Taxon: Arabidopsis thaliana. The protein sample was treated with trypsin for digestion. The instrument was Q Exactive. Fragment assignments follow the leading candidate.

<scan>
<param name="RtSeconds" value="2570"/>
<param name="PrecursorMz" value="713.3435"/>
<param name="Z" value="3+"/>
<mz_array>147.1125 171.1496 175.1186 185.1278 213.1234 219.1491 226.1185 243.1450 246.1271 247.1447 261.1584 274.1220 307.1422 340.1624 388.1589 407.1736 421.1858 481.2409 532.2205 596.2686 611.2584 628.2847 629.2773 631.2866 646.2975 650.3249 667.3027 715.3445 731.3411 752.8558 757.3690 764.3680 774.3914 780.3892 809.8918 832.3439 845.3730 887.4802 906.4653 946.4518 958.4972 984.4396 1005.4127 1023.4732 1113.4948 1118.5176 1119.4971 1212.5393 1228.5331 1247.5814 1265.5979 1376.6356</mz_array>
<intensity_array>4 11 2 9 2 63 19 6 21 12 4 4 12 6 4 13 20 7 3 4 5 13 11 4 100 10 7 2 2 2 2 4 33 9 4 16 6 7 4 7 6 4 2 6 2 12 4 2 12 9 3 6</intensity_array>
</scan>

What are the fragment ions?
y5 = 646.2975, a2 = 219.1491, y6 = 774.3914, C(+57.02)L-CO internal = 246.1271, y3 = 421.1858, PQ internal = 226.1185, b3 = 407.1736, y2 = 307.1422, b2 = 247.1447, y5-NH3 = 629.2773, AI internal = 185.1278, y10 = 1247.5814, y7 = 887.4802, y15++ = 946.4518, y11 = 1376.6356, PQN internal = 340.1624, NK internal = 243.1450, y8 = 958.4972, C(+57.02)L internal = 274.1220, y13++ = 809.8918, y1 = 147.1125, y4-NH3 = 532.2205, y6-NH3 = 757.3690, y12++ = 752.8558

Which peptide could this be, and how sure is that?
1) FVC(+57.02)LNKEEC(+57.02)AIKPQNC(+57.02)K: 0.99

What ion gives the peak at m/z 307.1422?
The ion y2 accounts for m/z 307.1422: the last 2 residues (CK), charge 1+.